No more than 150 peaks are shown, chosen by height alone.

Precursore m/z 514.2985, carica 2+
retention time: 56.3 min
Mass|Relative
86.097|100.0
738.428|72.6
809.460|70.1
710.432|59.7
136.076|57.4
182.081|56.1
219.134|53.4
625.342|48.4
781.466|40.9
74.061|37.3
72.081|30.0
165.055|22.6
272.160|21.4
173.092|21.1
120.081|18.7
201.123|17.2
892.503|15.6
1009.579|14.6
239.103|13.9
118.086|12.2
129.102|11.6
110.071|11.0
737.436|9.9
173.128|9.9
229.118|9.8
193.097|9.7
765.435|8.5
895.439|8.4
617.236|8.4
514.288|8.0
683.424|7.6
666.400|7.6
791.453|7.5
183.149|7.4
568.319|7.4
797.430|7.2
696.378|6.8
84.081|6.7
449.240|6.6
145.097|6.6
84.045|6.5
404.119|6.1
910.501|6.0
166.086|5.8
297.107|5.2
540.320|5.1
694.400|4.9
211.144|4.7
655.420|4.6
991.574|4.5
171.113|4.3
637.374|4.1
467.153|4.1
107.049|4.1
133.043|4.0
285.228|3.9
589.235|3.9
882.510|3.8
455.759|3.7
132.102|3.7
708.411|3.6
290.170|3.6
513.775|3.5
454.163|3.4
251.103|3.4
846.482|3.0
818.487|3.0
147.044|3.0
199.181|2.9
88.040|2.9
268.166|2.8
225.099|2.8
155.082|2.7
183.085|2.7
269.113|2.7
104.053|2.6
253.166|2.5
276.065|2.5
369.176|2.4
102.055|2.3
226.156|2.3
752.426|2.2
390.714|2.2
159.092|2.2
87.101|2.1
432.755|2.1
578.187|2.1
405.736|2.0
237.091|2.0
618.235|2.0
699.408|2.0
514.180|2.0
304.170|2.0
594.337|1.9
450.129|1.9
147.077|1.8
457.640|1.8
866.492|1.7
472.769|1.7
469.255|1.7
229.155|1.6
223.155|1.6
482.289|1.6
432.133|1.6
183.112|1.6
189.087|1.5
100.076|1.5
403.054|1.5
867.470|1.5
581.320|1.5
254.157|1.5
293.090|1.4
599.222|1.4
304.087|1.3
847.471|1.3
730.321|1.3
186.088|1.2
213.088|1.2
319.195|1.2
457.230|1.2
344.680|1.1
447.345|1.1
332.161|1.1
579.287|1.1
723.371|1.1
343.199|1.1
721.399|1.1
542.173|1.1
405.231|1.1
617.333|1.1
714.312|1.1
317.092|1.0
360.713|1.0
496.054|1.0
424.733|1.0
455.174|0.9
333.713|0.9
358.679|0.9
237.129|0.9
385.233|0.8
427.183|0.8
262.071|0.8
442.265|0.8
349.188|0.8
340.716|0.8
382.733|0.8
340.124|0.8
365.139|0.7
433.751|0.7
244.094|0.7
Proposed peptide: TPRGGVGIATV [0.99]
Modified residues: none; Formula: C44H78N14O14; Monoisotopic mass: 1026.5822 Da; Matched intensity: 55%; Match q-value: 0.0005
Peak annotations:
| m/z | ion |
|---|---|
| 118.09 | y1 |
| 219.13 | y2 |
| 290.17 | y3 |
| 469.26 | b5 |
| 568.32 | b6 |
| 625.34 | b7 |
| 738.43 | b8 |
| 809.46 | b9 |
| 405.23 | b9 2+ |
| 910.50 | b10 |
| 455.76 | b10 2+ |
| 100.08 | y1-H2O |
| 201.12 | y2-H2O |
| 272.16 | y3-H2O |
| 442.27 | y5-H2O |
| 304.17 | b7-H2O 2+ |
| 721.40 | b8-NH3 |
| 360.71 | b8-H2O 2+ |
| 791.45 | b9-H2O |
| 892.50 | b10-H2O |
| 74.06 | a1 |
| 171.11 | a2 |
| 710.43 | a8 |
| 781.47 | a9 |
| 882.51 | a10 |
| 145.10 | internal AT-CO |
| 155.08 | internal AT-H2O |
| 173.09 | internal AT |
| 343.20 | internal GIAT |
| 72.08 | immonium V |
| 86.10 | immonium L/I |
| 87.10 | immonium L/I isotope |

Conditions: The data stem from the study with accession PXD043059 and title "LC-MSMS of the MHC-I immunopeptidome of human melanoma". The biological source of the sample is Homo sapiens. The sample: extract: MHC class I immunoprecipitated peptides. Enzyme: none (no digestion step). The mass spectrometer was orbitrap.